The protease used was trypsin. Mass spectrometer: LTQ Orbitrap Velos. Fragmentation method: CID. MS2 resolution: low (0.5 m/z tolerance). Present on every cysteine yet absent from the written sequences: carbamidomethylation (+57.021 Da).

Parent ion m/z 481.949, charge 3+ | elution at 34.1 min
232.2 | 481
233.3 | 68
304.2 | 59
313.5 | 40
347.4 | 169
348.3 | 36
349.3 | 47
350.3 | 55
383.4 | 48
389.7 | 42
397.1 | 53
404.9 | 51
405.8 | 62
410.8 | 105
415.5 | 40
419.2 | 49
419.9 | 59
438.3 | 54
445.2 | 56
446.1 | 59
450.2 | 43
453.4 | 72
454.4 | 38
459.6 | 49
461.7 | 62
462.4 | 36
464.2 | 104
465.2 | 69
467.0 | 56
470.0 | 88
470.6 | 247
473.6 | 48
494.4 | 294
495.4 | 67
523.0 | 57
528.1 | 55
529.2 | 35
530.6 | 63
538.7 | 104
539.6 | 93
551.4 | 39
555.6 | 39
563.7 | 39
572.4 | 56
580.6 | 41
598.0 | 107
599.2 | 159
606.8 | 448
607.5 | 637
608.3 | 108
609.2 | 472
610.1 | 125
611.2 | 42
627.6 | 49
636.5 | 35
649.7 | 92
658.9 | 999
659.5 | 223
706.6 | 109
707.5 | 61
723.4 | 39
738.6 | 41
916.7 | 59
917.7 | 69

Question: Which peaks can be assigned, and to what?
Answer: y12^2 658.9; y5 607.5; y2 232.2; y11^2 609.2; b11^2 606.8; y4 494.4; y3 347.4; y6 706.6; y5+i 608.3; b11-18^2 598.0; y12-18^2 649.7; y4+i 495.4; y6+i 707.5; y8 916.7; y9^2 523.0; y10^2 580.6; b7 738.6

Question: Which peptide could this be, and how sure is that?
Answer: KVGDKPIVLFDGR
Assignment confidence: high

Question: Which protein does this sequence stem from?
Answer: Uncharacterized protein (BN1723_015460, A0A0G4MXQ7), residues 685 to 697; the same sequence is also encoded elsewhere (other genes: 1).